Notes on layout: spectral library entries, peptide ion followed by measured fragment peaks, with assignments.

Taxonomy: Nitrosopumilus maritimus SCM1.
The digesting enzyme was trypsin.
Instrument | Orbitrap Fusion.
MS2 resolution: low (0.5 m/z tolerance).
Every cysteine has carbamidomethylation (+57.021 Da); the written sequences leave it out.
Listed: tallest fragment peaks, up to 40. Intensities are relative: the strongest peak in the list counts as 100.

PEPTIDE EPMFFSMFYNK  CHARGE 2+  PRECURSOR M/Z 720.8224
120.16   26.2% [immonium F] | 129.17   15.3% [y1-H2O] | 136.09   13.6% [immonium Y] | 147.10   12.9% [y1] | 173.15   7.9% | 186.17   11.2% | 187.11   9.7% | 199.13   13.1% [a2] | 201.13   9.1% | 209.12   15.3% [b2-H2O] |
215.18   10.5% | 226.15   8.9% | 244.22   8.7% [y2-NH3] | 251.17   33.9% | 261.15   23.1% [y2] | 279.18   8.3% | 331.17   9.7% | 340.19   100.0% [b3-H2O] | 341.11   14.2% | 366.12   9.9% |
424.29   28.2% [y3] | 425.29   7.7% [y3 13C] | 426.19   8.0% | 459.00   7.8% | 459.31   27.9% | 487.25   23.5% [b4-H2O] | 571.35   16.4% [y4] | 634.31   8.7% [b5-H2O] | 702.40   19.5% [y5] | 703.36   12.9% |
789.46   59.4% [y6] | 790.39   22.3% [y6 13C] | 834.39   7.9% | 901.55   8.2% | 936.50   63.3% [y7] | 937.47   30.7% [y7 13C] | 1083.57   22.9% [y8] | 1084.55   16.5% [y8 13C] | 1214.62   13.6% [y9] | 1215.53   13.4%
Confidence: confident, 99%

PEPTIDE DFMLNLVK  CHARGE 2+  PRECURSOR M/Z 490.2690
104.11   7.0% [immonium M] | 110.13   3.6% | 120.07   20.9% [immonium F] | 129.18   6.4% [y1-H2O] | 130.08   7.9% [y1-NH3] | 136.11   13.7% | 147.15   11.0% [y1] | 175.12   10.3% | 201.14   4.8% | 203.16   5.5% |
217.15   10.1% | 228.15   9.1% [y2-H2O] | 229.18   3.5% | 231.14   3.7% | 235.16   100.0% [a2] | 236.13   10.9% | 245.14   4.8% [b2-H2O] | 246.21   10.8% [y2] | 251.18   4.5% | 263.11   18.1% [b2] |
327.24   4.6% | 341.20   14.1% [y3-H2O] | 359.26   17.5% [y3] | 360.23   3.0% [y3 13C] | 394.21   3.6% [b3] | 409.76   3.2% | 440.31   2.8% | 444.29   5.5% | 454.35   2.8% | 456.31   3.0% [y4-NH3] |
472.37   10.0% | 473.32   16.7% [y4] | 474.39   2.9% [y4 13C] | 519.28   3.4% | 571.33   3.0% | 586.45   31.7% [y5] | 587.41   9.5% [y5 13C] | 601.40   3.2% | 717.49   48.9% [y6] | 718.45   24.7% [y6 13C]
Confidence: confident, 99%

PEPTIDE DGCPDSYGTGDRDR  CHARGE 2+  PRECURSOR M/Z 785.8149
132.99   5.6% | 168.01   4.3% | 175.12   16.5% [y1] | 190.07   3.5% | 200.06   3.8% | 204.09   5.5% | 272.11   3.9% [y2-H2O] | 277.03   3.1% | 333.09   8.2% [b3] | 428.39   6.2% [y3-H2O] |
446.27   11.2% [y3] | 482.87   3.6% | 504.81   3.9% [y9-H2O^2] | 513.78   75.5% [y9^2] | 514.28   30.7% | 514.85   3.1% | 611.33   5.1% | 611.70   3.0% | 619.82   12.6% [y11^2] | 620.35   8.5% |
699.80   4.6% [y12^2] | 719.37   8.7% [y6] | 728.33   100.0% [y13^2] | 728.86   53.3% | 729.31   9.8% | 753.65   4.5% | 755.38   3.7% | 759.32   7.4% [y7-NH3] | 764.33   4.0% | 768.13   3.3% |
776.89   22.1% [precursor-H2O^2] | 777.36   19.4% | 777.80   9.0% | 1125.44   7.1% [b11] | 1221.55   9.0% [y11-NH3] | 1222.67   4.3% [y11-NH3 13C] | 1238.58   2.9% [y11] | 1396.57   9.8% [b13] | 1397.64   7.7% [b13 13C] | 1414.65   4.0%
Confidence: confident, 99%

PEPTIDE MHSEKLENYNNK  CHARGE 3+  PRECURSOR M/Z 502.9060
129.17   100.0% [y1-H2O] | 130.12   21.9% | 136.12   19.0% [immonium Y] | 147.19   27.0% [y1] | 166.08   19.2% | 171.15   32.4% | 175.17   19.7% | 241.19   19.0% [a2] | 244.22   22.2% [y2-NH3] | 252.21   29.8% |
269.20   80.7% [b2] | 375.28   20.9% [y3] | 377.28   18.8% | 454.05   23.3% | 459.31   61.0% | 459.65   62.6% [y11^3] | 485.32   19.1% [b4 or b8^2] | 486.33   24.1% | 488.33   21.5% | 493.84   35.7% |
494.27   34.5% | 496.87   24.5% | 497.36   27.9% | 511.82   21.3% [y8^2] | 516.78   30.6% | 518.35   23.5% | 580.89   21.3% | 619.40   27.5% | 619.85   50.1% [y10^2] | 620.36   48.8% |
624.35   26.6% | 633.33   21.4% | 652.35   24.3% [y5] | 688.38   31.0% [y11^2] | 688.87   25.8% | 696.34   20.7% | 781.40   35.3% [y6] | 888.51   24.0% | 894.47   27.2% [y7] | 1032.52   27.9%
Confidence: confident, 99%

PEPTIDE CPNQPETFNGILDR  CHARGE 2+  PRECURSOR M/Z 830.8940
175.13   7.0% [y1] | 212.17   3.4% | 230.14   3.4% [a2] | 241.10   3.4% [b2-NH3] | 243.10   4.7% | 257.10   4.5% | 258.07   9.6% [b2] | 272.12   5.3% [y2-H2O] | 340.16   4.6% | 355.12   5.6% [b3-NH3] |
357.18   3.7% | 372.16   13.6% [b3] | 389.21   13.5% | 403.26   6.9% [y3] | 472.32   5.2% [a4] | 482.26   3.7% [b4-H2O] | 483.18   6.8% [b4-NH3] | 500.26   26.5% [b4] | 501.22   4.0% [b4 13C] | 571.31   4.2% |
573.39   4.8% [y5] | 581.35   5.7% [y10^2] | 636.35   3.5% [y11-H2O^2] | 687.44   9.0% [y6] | 750.91   4.5% [y13^2] | 813.95   3.6% | 821.96   12.5% [precursor-H2O^2] | 822.45   18.5% | 822.91   6.6% | 834.48   6.6% [y7] |
935.61   11.0% [y8] | 1064.57   7.3% [y9] | 1161.66   100.0% [y10] | 1162.20   3.5% | 1162.64   46.0% | 1272.64   4.5% [y11-NH3] | 1289.72   10.7% [y11] | 1290.69   3.8% [y11 13C] | 1403.72   6.8% [y12] | 1404.76   4.2% [y12 13C]
Confidence: confident, 99%